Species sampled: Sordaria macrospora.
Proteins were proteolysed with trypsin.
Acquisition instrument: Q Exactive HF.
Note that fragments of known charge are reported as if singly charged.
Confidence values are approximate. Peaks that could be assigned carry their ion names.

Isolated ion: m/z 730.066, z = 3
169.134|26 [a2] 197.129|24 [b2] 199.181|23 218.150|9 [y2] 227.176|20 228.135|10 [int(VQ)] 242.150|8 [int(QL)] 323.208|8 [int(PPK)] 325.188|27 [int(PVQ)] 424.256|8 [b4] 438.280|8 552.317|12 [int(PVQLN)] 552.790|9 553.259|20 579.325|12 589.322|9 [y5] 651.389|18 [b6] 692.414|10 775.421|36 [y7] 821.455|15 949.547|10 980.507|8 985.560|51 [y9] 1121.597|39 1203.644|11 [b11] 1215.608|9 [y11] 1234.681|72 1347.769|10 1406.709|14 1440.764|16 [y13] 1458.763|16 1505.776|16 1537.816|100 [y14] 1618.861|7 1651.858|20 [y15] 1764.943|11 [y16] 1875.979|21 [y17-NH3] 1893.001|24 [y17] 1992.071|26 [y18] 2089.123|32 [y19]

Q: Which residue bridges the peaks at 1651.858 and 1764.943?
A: The gap amounts to 113.085; the matching residue is leucine or isoleucine (L/I) at residue mass 113.084.

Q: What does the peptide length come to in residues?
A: 20 amino acid residues.

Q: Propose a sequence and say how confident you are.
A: VPVQLNPPKDDPISVEELAK
ID confidence: 0.99
Could also be: none close

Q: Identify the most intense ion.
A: Ion y14 is the peak at m/z 1537.816: the last 14 residues (PPKDDPISVEELAK), charge 1+.

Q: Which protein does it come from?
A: Cytochrome b5 heme-binding domain-containing protein (SMACR_04384, A0A8S8ZGG0), residues 9 to 28.

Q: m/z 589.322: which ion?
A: Identity of m/z 589.322: y5 - the last 5 residues (EELAK), charge 1+.